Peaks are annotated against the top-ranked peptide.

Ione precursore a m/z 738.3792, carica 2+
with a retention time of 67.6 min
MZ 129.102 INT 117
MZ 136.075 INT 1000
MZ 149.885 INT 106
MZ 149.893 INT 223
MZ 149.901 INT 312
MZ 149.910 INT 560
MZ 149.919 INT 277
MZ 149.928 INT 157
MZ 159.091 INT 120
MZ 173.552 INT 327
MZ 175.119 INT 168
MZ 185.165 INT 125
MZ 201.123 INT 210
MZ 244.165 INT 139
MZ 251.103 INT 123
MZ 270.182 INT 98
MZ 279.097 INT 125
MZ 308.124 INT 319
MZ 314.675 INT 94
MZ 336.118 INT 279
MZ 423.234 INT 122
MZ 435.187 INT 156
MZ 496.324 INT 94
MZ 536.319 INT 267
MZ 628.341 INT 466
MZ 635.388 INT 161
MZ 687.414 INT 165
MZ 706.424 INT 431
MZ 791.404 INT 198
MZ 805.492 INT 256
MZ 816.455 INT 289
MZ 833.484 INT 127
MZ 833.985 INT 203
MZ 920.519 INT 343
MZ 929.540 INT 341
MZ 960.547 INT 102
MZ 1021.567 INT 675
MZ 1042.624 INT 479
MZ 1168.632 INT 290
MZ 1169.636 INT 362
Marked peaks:
136.08  imm. Y
1021.57  y9
706.42  y6
1169.64  y10 isotope
920.52  y8
308.12  b3
1168.63  y10
536.32  y4
805.49  y7
175.12  y1
635.39  y5
423.23  y3
270.18  internal VAV
Candidate sequences:
#1 SGYFTDVAVLFTR, very high, 99%
Modifications: none; Theoretical neutral mass: 1474.7456 Da; Error: -1.2 ppm; Matched intensity: 43%; Cleavages seen: 9 of 12; Observed mass: 1474.744 Da; Stretches of unproven order: S1-Y3, F11-T12

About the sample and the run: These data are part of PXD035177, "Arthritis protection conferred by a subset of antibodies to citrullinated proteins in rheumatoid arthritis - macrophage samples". The material is from Mus musculus. The sample: material: macrophage protein extract; treatment: LPS stimulation overnight; dose: 500 ng/ml LPS; extract: immunoprecipitation with biotinylated monoclonal antibody. The proteins had been digested by trypsin. Fragmentation: HCD; instrument: Orbitrap Fusion Lumos.